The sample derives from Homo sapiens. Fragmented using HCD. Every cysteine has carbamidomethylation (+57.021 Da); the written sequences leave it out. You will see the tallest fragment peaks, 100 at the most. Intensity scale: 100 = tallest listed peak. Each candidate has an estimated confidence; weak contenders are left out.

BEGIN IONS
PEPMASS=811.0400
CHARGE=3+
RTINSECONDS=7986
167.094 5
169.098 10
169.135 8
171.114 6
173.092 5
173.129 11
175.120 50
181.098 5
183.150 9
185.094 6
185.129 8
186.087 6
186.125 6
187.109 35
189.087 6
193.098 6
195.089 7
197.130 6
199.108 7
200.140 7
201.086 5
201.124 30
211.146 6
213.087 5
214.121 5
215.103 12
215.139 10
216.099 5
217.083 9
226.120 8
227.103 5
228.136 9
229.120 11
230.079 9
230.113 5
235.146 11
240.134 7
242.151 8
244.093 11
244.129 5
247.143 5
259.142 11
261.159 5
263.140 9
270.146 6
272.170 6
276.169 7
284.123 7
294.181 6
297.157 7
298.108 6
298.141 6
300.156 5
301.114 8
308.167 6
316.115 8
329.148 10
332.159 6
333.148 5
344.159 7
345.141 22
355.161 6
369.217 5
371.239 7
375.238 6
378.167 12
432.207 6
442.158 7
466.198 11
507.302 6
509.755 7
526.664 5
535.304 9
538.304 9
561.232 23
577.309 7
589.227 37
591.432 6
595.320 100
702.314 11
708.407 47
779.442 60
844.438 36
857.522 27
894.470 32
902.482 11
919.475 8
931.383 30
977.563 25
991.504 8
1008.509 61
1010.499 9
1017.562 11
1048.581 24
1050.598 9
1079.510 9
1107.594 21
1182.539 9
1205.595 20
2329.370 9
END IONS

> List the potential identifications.
1) VDAM[+15.9949]DFINDATDVNDALGYVTR [99%]

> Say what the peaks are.
175.120 y1; 187.109 a2; 215.103 b2; 242.151 internal ALG; 259.142 y2-17; 276.169 y2; 300.156 internal DAL; 301.114 internal NDA; 329.148 internal DVN; 375.238 y3; 538.304 y4; 577.309 y5-18; 595.320 y5; 708.407 y6; 779.442 y7; 894.470 y8; 991.504 y9-17; 1008.509 y9; 1107.594 y10; 1205.595 y11-17

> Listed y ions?
y1, y2, y3, y4, y5, y6, y7, y8, y9 and y10.

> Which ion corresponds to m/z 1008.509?
At m/z 1008.509 the ion is y9, which denotes the last 9 residues (NDALGYVTR), charge 1+.

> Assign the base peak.
Peak m/z 595.320 -> y5: the last 5 residues (GYVTR), charge 1+.